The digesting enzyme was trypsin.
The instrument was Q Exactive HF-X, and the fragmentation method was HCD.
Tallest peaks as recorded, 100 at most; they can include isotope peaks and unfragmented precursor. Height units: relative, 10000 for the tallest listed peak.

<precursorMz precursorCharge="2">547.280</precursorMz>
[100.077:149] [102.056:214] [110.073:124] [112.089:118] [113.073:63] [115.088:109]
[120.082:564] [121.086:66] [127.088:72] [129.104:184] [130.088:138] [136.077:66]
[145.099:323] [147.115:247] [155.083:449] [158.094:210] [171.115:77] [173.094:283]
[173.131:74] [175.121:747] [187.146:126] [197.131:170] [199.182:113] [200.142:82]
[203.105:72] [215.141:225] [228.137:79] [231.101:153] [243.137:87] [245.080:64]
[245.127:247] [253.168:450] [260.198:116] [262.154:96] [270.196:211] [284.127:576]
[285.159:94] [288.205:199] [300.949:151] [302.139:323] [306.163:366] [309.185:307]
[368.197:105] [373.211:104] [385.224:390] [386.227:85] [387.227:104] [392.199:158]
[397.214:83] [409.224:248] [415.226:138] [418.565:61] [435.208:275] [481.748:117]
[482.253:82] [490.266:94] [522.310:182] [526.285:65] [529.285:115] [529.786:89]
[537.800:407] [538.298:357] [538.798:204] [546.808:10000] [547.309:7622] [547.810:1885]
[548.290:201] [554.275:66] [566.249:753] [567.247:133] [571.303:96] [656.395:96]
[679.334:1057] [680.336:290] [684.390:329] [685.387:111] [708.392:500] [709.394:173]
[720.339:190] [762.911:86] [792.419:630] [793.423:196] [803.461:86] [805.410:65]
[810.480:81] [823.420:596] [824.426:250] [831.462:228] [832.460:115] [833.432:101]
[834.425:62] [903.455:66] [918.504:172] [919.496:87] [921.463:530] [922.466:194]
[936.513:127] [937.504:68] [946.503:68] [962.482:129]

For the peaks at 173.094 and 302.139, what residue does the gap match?
Measured gap 129.045 versus residue mass 129.043: a match to glutamate (E).

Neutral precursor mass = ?
With 1.00728 as the proton mass, (m/z − 1.00728) × 2 = 1092.545 Da.

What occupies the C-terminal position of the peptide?
Arginine, i.e. R.

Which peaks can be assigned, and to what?
mz,ion
175.121,y1 +R
306.163,y2 +M
435.208,y3 +E
566.249,y4 +M
679.334,y5 +L
792.419,y6 +I
921.463,y7 +E
173.094,b2 +AT
302.139,b3 +E
415.226,b4 +I
158.094,y1-NH3
903.455,y7-H2O
155.083,b2-H2O
284.127,b3-H2O
397.214,b4-H2O
145.099,a2
387.227,a4
102.056,Imm-E
112.089,Imm-R-NH3
567.247,y4 13C
680.336,y5 13C
793.423,y6 13C
922.466,y7 13C

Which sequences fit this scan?
1. ATEILMEMR - 0.99

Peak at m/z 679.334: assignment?
At m/z 679.334 the ion is y5, which denotes the last 5 residues (LMEMR), charge 1+.

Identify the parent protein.
3-hydroxy-3-methylglutaryl coenzyme A reductase (KII88_02735, A0AB35FXZ5, Leuconostoc gelidum), residues 395 to 403 (not unique: other genes encoding it, 1).

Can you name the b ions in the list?
b2, b3 and b4.